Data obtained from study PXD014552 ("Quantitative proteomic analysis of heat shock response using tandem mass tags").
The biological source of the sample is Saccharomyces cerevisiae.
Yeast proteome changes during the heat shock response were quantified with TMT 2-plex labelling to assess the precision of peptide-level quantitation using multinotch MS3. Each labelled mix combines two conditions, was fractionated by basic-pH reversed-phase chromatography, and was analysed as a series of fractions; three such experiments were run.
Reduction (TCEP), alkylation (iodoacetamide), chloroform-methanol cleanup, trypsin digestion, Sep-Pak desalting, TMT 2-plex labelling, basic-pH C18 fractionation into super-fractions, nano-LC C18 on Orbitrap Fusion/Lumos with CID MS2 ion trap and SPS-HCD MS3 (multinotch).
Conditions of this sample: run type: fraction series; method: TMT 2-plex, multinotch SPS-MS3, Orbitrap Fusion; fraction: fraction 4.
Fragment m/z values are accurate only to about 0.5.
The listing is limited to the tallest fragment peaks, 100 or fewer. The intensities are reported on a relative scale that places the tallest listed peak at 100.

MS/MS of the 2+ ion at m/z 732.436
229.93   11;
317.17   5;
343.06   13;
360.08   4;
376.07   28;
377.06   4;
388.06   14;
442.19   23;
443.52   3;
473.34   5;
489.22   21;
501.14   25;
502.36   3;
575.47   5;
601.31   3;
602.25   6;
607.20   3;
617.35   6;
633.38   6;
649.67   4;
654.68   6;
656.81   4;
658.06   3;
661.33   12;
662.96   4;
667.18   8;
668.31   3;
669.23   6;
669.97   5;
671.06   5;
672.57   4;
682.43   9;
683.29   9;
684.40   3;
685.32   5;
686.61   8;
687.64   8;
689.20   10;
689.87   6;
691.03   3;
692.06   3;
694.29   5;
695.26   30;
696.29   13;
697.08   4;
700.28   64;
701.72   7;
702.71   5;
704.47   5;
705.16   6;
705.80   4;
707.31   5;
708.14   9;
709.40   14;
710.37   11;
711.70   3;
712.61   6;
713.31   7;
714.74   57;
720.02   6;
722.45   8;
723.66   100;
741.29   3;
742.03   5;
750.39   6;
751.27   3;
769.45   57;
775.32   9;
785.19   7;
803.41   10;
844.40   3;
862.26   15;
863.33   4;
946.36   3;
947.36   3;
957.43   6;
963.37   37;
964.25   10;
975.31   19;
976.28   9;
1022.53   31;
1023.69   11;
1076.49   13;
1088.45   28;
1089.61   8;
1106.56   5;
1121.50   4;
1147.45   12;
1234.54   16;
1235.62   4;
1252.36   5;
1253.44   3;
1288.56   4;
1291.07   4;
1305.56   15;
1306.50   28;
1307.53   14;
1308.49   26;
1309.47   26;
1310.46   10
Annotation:
y(1) +K(tmt)	376.07
y(2) +L	489.22
y(3) +L	602.25
y(4) +S	689.20
y(5) +N	803.41
y(6) +C(cam)	963.37
y(7) +L	1076.49
y(8) +A	1147.45
b(1) +(tmt)-S	317.17
b(2) +A	388.06
b(3) +L	501.14
b(4) +C(cam)	661.33
b(5) +N	775.32
b(6) +S	862.26
b(7) +L	975.31
b(8) +L	1088.45
y(6)-NH3	946.36
b(7)-H2O	957.43
a(2)	360.08
a(7)	947.36
prec-H2O(2+)	723.66
y(1)+i	377.06
b(6)+i	863.33
y(6)+i	964.25
b(7)+i	976.28
b(8)+i	1089.61
First choice: (tmt)-SALC(cam)NSLLK(tmt)
How sure: high, 99%
Calculated mass: 1462.8583 Da | Intensity explained: 36% | From protein: Mitofusin FZO1 (FZO1, P38297) | Position in protein: 201-209 | Organism: Saccharomyces cerevisiae | Precursor neutral mass: 1462.857 Da